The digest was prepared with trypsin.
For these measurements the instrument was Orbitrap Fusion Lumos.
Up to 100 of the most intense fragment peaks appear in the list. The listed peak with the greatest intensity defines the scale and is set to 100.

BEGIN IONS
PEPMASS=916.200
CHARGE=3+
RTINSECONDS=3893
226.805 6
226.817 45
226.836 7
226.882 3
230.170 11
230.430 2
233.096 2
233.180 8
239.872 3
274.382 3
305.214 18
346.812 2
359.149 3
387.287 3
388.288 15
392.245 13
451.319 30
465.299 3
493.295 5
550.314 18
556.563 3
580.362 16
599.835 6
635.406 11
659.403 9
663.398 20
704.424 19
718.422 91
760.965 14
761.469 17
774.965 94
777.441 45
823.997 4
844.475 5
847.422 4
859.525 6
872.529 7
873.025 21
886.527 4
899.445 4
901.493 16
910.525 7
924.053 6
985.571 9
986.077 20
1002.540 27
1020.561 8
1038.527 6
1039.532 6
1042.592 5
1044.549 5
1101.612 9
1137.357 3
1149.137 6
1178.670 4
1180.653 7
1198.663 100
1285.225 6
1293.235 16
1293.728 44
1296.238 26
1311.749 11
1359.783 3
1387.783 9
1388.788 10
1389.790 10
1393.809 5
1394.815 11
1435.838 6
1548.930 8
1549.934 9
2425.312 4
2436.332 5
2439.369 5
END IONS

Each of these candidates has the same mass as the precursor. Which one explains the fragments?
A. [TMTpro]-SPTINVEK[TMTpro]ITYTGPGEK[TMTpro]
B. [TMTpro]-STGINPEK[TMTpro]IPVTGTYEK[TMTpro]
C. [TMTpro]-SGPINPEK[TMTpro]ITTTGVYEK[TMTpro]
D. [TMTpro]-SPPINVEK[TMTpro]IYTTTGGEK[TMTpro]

Answer: B

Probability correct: 99%
Fragment matches:
y8	1198.663
b9^2	774.965
b8^2	718.422
b5	777.441
y9-H2O	1293.728
y1	451.319
y6	1002.540
b11^2	873.025
b4	663.398
y12^2 iso1	986.077
intact tag	305.214
b3	550.314
y2	580.362
y5	901.493
b1	392.245
a4	635.406
y9	1311.749
b9 iso1	1549.934
int PEK[TMTpro]	659.403
y7	1101.612
y12^2	985.571
b9	1548.930
y10^2	872.529
prec-NH3^3	910.525
y8-H2O	1180.653
b8	1435.838
y8^2	599.835
y4	844.475
b2	493.295
y13^2	1042.592
a2	465.299